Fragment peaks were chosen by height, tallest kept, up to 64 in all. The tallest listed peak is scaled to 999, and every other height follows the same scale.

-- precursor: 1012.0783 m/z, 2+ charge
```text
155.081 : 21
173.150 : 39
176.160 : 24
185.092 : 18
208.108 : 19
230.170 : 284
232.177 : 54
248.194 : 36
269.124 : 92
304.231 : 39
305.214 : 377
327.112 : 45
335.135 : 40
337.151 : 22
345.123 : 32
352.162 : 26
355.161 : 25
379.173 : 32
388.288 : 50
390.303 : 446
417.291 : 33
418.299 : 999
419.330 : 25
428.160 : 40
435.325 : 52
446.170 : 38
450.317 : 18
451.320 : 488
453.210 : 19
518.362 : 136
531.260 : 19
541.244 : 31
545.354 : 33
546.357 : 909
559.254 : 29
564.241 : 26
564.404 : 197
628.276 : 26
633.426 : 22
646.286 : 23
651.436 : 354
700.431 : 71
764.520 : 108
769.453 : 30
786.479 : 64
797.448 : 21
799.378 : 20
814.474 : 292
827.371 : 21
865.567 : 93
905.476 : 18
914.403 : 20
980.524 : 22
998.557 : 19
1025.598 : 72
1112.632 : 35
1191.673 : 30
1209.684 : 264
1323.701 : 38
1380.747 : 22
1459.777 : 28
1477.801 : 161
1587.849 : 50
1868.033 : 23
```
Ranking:
1. [+304.2071]-IQPGNPSC[+57.0215]TLSLK[+304.2071] (almost certain, 99%)
Chemical formula: C76[13C]14H153N19[15N]4O26S; Mass error: -0.4 ppm; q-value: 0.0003
Assignments:
```text
155.081 : 21 int PG
173.150 : 39 unassigned
176.160 : 24 unassigned
185.092 : 18 int PS
208.108 : 19 unassigned
230.170 : 284 unassigned
232.177 : 54 unassigned
248.194 : 36 unassigned
269.124 : 92 int PGN
304.231 : 39 unassigned
305.214 : 377 tag ion
327.112 : 45 int PSC[+57.0215]-H2O
335.135 : 40 unassigned
337.151 : 22 unassigned
345.123 : 32 int PSC[+57.0215]
352.162 : 26 unassigned
355.161 : 25 unassigned
379.173 : 32 unassigned
388.288 : 50 unassigned
390.303 : 446 a1
417.291 : 33 unassigned
418.299 : 999 b1
419.330 : 25 unassigned
428.160 : 40 unassigned
435.325 : 52 unassigned
446.170 : 38 int PSC[+57.0215]T
450.317 : 18 unassigned
451.320 : 488 y1
453.210 : 19 int PGNPS
518.362 : 136 a2
531.260 : 19 unassigned
541.244 : 31 unassigned
545.354 : 33 unassigned
546.357 : 909 b2
559.254 : 29 int PSC[+57.0215]TL
564.241 : 26 unassigned
564.404 : 197 y2
628.276 : 26 unassigned
633.426 : 22 y3-H2O
646.286 : 23 int PSC[+57.0215]TLS
651.436 : 354 y3
700.431 : 71 b4
764.520 : 108 y4
769.453 : 30 unassigned
786.479 : 64 a5
797.448 : 21 b5-NH3
799.378 : 20 unassigned
814.474 : 292 b5
827.371 : 21 unassigned
865.567 : 93 y5
905.476 : 18 unassigned
914.403 : 20 unassigned
980.524 : 22 unassigned
998.557 : 19 b7
1025.598 : 72 y6
1112.632 : 35 y7
1191.673 : 30 y8-H2O
1209.684 : 264 y8
1323.701 : 38 unassigned
1380.747 : 22 y10
1459.777 : 28 unassigned
1477.801 : 161 y11
1587.849 : 50 y12-H2O
1868.033 : 23 unassigned
```

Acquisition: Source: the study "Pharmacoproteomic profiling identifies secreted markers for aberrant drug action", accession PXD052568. Sample: Homo sapiens. Sample conditions: strain: HepaRG. The proteins were cleaved with trypsin.